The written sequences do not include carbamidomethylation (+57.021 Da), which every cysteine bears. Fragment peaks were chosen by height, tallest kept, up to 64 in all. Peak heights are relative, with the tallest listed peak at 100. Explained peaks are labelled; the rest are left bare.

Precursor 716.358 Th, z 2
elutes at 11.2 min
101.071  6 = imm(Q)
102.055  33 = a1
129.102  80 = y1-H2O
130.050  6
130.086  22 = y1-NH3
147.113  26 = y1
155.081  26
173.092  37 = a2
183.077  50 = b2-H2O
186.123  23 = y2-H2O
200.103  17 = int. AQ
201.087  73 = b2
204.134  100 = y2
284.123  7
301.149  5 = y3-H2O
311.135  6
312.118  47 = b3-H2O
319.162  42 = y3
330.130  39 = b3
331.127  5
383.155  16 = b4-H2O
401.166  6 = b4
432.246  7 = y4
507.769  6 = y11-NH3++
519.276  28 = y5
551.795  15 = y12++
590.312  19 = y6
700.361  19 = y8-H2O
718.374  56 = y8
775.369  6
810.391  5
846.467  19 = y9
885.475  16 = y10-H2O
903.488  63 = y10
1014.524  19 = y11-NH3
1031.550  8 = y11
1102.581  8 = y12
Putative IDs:
1. EAEAQGKGAASLDGK 0.99
Calculated mass: 1430.7001 Da | Observed mass: 1430.701 Da | Residues whose order the peaks leave open: E1-A2, G8-A9

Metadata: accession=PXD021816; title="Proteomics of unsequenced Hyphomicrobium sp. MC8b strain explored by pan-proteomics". The specimen is from Hyphomicrobium sp. MC8b. Experimental condition: strain: MC8b; material: cells; medium: mineral minimal medium; time: exponential phase; genome: PRJEB40967. Enzymatic digestion was performed using trypsin. MS instrument: Q Exactive HF.